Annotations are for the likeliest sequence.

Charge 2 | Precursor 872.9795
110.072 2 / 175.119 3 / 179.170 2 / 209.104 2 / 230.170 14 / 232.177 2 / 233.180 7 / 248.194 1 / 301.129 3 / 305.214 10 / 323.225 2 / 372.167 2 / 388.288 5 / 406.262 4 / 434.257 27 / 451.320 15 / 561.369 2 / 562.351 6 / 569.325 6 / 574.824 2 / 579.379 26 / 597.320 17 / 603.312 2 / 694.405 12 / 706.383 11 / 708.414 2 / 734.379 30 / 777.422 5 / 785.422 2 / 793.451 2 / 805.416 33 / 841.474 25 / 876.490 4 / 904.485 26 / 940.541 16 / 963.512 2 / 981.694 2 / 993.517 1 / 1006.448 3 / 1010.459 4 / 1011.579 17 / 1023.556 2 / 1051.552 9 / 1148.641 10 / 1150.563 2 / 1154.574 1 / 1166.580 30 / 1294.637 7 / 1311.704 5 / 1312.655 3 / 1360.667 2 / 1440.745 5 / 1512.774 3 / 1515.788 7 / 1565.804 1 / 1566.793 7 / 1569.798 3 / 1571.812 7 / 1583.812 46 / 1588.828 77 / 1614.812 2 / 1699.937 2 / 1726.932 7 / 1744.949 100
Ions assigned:
y1: 451.32
y2: 579.38
y3: 694.41
y4: 841.47
y5: 940.54
y6: 1011.58
y7: 1148.64
y7++: 574.82
y8: 1311.70
b1: 434.26
b2: 597.32
b3: 734.38
b4: 805.42
b5: 904.49
b6: 1051.55
b7: 1166.58
b8: 1294.64
y2-H2O: 561.37
y2-NH3: 562.35
a1: 406.26
a2: 569.33
a3: 706.38
a4: 777.42
a5: 876.49
a6: 1023.56
parent: 1744.95
internal-HA: 209.10
internal-YH: 301.13
internal-YHA: 372.17
immonium H: 110.07
intact tag: 305.21
Peptide call: (+304.21)-EYHAVFDQK(+304.21)
Confidence: firm
Modifications: a TMTpro tag on the N-terminus and a TMTpro tag on K9 | Precursor error: +0.2 ppm | Bond coverage: 8 of 8 | Protein: Beta-glucuronidase (GUSB, A0A9F2WDU9) | Location: 565-573 | Organism: Python bivittatus | Measured neutral mass: 1743.944 Da | Order not shown by the fragments: none

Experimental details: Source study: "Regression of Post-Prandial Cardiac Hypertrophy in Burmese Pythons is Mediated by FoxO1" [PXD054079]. The biological material was derived from Python bivittatus. Recorded for this sample: material: heart ventricle tissue; mixed: pooled feeding timepoints (TMT multiplex). The enzyme used for digestion was trypsin. Source instrument: Q Exactive HF-X. Peaks come from MaxQuant's processed lists, in which most multiply charged fragments are given as 1+.